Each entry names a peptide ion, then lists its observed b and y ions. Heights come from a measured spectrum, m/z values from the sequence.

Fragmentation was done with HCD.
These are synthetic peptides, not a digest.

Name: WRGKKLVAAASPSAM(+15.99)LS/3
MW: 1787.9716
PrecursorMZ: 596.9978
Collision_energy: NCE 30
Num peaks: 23
106.05 20 y1
219.13 230 y2
366.17 30 y3
385.25 30 b6(2+)
434.78 70 b7(2+)
470.30 60 b8(2+)
505.82 60 b9(2+)
528.30 20 b4
541.34 80 b10(2+)
584.85 230 b11(2+)
631.34 10 y13(2+)
633.38 30 b12(2+)
656.40 10 b5
676.89 200 b13(2+)
695.39 20 y14(2+)
712.41 999 b14(2+)
723.90 30 y15(2+)
785.93 709 b15(2+)
842.47 10 b16(2+)
868.55 10 b7
939.59 20 b8
1081.66 30 b10
1168.69 30 b11

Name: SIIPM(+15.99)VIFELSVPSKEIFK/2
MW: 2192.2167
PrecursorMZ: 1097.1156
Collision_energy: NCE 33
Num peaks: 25
147.11 50 y1
201.12 370 b2
294.18 180 y2
314.21 80 b3
407.27 80 y3
411.26 10 b4
536.31 80 y4
558.30 50 b5
657.36 110 b6
664.40 50 y5
751.43 10 y6
770.45 50 b7
848.49 999 y7
940.52 500 y16(2+)
947.56 160 y8
950.53 40 b17(2+)
997.06 40 y17(2+)
1034.59 350 y9
1046.56 20 b9
1147.67 240 y10
1276.71 220 y11
1423.78 380 y12
1536.87 170 y13
1635.94 50 y14
1880.02 20 y16

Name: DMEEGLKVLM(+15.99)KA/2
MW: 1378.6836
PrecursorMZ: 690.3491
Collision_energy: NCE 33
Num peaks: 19
218.15 949 y2
247.07 999 b2
365.19 370 y3
376.12 460 b3
438.27 240 y8(2+)
478.27 330 y4
502.79 130 y9(2+)
505.16 130 b4
562.18 120 b5
567.32 230 y10(2+)
577.34 190 y5
632.84 360 y11(2+)
675.27 170 b6
705.43 290 y6
875.54 250 y8
902.43 230 b8
1004.58 130 y9
1015.51 110 b9
1133.62 120 y10

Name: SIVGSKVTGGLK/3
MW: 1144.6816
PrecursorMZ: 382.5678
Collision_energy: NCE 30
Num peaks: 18
147.11 430 y1
159.11 60 y3(2+)
201.12 480 b2
260.20 80 y2
317.22 50 y3
351.73 190 y7(2+)
374.24 200 y4
395.25 230 y8(2+)
423.76 999 y9(2+)
444.25 40 b5
473.29 809 y10(2+)
475.29 559 y5
572.34 30 b6
574.36 759 y6
702.45 160 y7
789.48 160 y8
829.48 10 b9
846.50 370 y9

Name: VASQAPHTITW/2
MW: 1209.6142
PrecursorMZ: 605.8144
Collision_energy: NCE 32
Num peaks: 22
171.11 979 b2
205.10 869 y1
258.14 130 b3
306.14 999 y2
386.20 60 b4
396.70 40 b8(2+)
413.22 20 y7(2+)
453.25 50 b9(2+)
457.24 90 b5
477.25 30 y8(2+)
520.28 170 y4
520.76 30 y9(2+)
657.34 250 y5
691.35 110 b7
754.39 849 y6
792.40 250 b8
825.43 430 y7
905.48 180 b9
953.48 60 y8
1006.53 140 b10
1040.52 490 y9
1111.55 250 y10

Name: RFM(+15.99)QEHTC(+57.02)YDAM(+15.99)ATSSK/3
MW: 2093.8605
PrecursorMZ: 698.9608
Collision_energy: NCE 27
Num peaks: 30
147.11 301 y1
234.14 444 y2
321.18 491 y3
422.22 270 y4
423.19 983 b6(2+)
451.21 127 b3
473.71 602 b7(2+)
493.26 222 y5
495.22 32 y9(2+)
553.73 650 b8(2+)
575.23 63 y10(2+)
579.27 79 b4
625.76 412 y11(2+)
635.26 222 b9(2+)
640.30 111 y6
692.77 999 b10(2+)
694.28 444 y12(2+)
708.31 619 b5
711.33 380 y7
728.29 682 b11(2+)
801.81 539 b12(2+)
826.36 491 y8
837.33 365 b13(2+)
845.37 682 b6
887.85 143 b14(2+)
931.37 48 b15(2+)
946.42 79 b7
989.42 682 y9
1149.46 523 y10
1250.50 333 y11

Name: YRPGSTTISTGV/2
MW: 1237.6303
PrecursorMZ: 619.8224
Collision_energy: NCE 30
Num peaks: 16
118.09 200 y1
175.11 639 y2
276.16 430 y3
320.17 380 b2
363.19 290 y4
382.19 90 b7(2+)
438.73 270 b8(2+)
482.25 210 b9(2+)
561.28 100 b5
662.33 120 b6
763.37 669 b7
876.46 999 b8
919.47 270 y10
963.49 689 b9
1064.54 430 b10
1121.56 230 b11

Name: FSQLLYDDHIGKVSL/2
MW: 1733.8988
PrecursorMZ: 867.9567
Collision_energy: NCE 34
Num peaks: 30
110.07 120 imm H
132.10 70 y1
219.13 260 y2
235.11 210 b2
318.20 60 y3
363.17 999 b3
446.30 90 y4
476.25 539 b4
492.26 20 y9(2+)
503.32 350 y5
573.79 50 y10(2+)
589.33 100 b5
616.40 150 y6
630.34 30 y11(2+)
686.88 20 y12(2+)
752.40 20 b6
753.46 270 y7
758.89 30 b13(2+)
794.42 20 y14(2+)
982.45 30 b8
983.52 210 y9
1119.51 110 b9
1146.58 549 y10
1232.59 50 b10
1259.66 480 y11
1289.62 30 b11
1372.75 230 y12
1417.71 20 b12
1500.81 20 y13
1587.84 20 y14

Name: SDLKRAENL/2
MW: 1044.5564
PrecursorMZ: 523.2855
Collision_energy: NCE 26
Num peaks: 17
132.10 30 y1
203.07 80 b2
246.14 70 y2
316.15 30 b3
365.71 80 y6(2+)
400.72 60 b7(2+)
422.26 999 y7(2+)
444.25 10 b4
457.74 230 b8(2+)
479.77 80 y8(2+)
600.35 30 b5
602.33 100 y5
671.38 30 b6
730.42 180 y6
800.43 140 b7
843.50 80 y7
914.47 30 b8